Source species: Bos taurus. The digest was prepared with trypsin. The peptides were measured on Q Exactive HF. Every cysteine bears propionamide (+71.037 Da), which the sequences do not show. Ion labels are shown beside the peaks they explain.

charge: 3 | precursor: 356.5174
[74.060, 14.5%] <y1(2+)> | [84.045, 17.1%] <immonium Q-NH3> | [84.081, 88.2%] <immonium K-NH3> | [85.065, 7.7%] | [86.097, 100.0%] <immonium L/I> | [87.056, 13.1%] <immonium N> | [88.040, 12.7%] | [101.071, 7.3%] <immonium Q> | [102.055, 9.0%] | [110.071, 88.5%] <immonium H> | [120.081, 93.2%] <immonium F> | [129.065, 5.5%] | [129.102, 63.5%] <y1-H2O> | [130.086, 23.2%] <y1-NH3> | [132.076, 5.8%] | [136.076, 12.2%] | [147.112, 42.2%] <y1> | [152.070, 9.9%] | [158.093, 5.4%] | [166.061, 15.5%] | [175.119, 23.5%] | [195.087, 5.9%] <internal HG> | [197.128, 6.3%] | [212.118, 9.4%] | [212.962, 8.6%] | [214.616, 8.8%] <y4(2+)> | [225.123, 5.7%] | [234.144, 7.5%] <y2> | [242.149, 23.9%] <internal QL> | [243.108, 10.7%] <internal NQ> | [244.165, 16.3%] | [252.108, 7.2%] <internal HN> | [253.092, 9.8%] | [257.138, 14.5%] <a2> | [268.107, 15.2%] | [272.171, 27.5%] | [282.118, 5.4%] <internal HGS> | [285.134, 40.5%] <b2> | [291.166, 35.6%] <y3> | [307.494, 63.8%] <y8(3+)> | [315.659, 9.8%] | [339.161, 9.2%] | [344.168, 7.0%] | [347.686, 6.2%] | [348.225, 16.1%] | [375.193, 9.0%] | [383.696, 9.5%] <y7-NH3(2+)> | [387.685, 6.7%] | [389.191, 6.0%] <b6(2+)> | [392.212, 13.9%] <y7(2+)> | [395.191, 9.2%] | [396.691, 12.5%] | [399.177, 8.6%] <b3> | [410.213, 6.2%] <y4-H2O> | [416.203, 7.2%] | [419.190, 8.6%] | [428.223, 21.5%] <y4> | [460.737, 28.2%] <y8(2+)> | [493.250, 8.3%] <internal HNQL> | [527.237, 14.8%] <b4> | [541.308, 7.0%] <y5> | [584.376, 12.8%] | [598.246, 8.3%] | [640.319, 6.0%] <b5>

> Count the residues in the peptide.
It has 9 residues.

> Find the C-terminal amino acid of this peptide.
Lysine (K)

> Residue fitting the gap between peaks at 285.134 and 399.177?
Difference 114.043, in line with asparagine (N) (residue mass 114.043).

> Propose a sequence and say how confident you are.
* FHNQLHGSK	99%